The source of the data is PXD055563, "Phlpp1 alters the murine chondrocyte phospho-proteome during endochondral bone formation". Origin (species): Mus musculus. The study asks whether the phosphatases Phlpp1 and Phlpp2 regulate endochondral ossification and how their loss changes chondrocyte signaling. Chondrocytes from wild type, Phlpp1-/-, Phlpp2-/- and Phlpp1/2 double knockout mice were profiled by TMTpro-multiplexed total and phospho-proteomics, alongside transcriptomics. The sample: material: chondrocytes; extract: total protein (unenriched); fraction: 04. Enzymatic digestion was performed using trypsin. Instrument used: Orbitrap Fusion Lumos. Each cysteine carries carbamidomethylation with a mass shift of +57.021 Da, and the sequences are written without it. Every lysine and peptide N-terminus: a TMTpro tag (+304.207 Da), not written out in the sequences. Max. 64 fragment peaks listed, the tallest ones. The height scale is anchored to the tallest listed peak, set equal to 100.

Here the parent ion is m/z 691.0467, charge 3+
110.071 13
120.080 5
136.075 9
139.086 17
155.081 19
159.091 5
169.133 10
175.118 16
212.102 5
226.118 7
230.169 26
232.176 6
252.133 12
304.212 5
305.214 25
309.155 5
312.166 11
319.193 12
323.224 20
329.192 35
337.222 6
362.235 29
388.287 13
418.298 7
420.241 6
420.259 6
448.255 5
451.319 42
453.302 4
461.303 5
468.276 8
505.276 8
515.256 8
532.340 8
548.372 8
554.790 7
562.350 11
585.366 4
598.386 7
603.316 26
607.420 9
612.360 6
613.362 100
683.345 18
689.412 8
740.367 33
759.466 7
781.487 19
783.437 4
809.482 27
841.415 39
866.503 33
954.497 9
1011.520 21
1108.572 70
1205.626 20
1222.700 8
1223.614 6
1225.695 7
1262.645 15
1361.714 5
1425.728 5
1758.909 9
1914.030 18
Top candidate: GPPGPVGPPGLTGPAGEPGR
Certainty: confident, 99%
Next best: none
Mods: only the fixed ones
Molecular formula: C86[13C]7H148N24[15N]2O27
Mass error: -0.0 ppm
Explained intensity: 64%
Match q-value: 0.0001
Source protein: Collagen alpha-1(II) chain (Col2a1, P28481)
Position in protein: 1017-1036
Taxon: Mus musculus
Precursor neutral mass: 2070.118 Da
Order not shown by the fragments: P2-G4, P14-A15, G16-E17, P18-G19
Annotation: {"155.08": "int. PG", "175.12": "y1", "226.12": "int. GPA", "252.13": "int. PPG", "305.21": "cleaved tag", "309.16": "int. GPPG", "312.17": "y3-NH3", "329.19": "y3", "362.24": "b1", "448.26": "int. PPGPV", "505.28": "int. PPGPVG", "515.26": "y5", "554.79": "y12^2", "585.37": "a4", "603.32": "y13^2", "613.36": "b4", "683.35": "y7", "740.37": "y8", "781.49": "a6", "809.48": "b6", "841.42": "y9", "866.50": "b7", "954.50": "y10", "1011.52": "y11", "1108.57": "y12", "1205.63": "y13", "1262.65": "y14", "1361.71": "y15"}